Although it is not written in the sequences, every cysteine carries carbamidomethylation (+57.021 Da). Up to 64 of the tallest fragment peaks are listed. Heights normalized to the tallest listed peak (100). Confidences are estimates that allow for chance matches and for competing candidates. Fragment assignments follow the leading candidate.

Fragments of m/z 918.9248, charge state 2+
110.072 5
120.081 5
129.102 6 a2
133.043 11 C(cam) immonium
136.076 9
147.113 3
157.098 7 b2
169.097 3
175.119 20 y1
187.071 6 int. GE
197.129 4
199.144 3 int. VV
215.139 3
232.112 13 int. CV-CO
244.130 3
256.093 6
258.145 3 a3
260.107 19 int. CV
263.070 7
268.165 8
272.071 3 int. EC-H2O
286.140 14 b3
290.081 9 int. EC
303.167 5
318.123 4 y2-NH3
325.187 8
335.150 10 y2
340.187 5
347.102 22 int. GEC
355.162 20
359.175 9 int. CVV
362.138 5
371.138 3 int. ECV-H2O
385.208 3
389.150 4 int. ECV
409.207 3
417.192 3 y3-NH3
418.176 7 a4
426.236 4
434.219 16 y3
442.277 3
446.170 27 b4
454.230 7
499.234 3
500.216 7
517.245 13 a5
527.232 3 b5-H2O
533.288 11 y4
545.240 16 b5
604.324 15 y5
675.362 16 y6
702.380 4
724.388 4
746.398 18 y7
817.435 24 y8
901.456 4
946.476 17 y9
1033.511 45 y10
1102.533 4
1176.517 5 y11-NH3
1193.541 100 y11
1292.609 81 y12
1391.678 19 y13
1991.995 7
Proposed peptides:
1. VGECVVCSEAAAAVVCR, probability 99%
Formula: C73H125N23O26S3 | Monoisotopic mass: 1835.8328 Da | Error: +1.2 ppm | Matched intensity: 80% | Backbone bonds with an ion: 15 of 16 | Stretches of unproven order: V1-G2

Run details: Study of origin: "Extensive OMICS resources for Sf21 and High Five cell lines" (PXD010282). The study covers Spodoptera frugiperda and Trichoplusia ni. Recorded for this sample: strain: Sf21; material: cells; extract: tryptic peptides, high pH reversed-phase prefractionated; method: MaxQuant Andromeda peak list, HCD FTMS. For digestion, trypsin was used. Where isotope peaks gave a fragment's charge, it was converted to its singly charged m/z.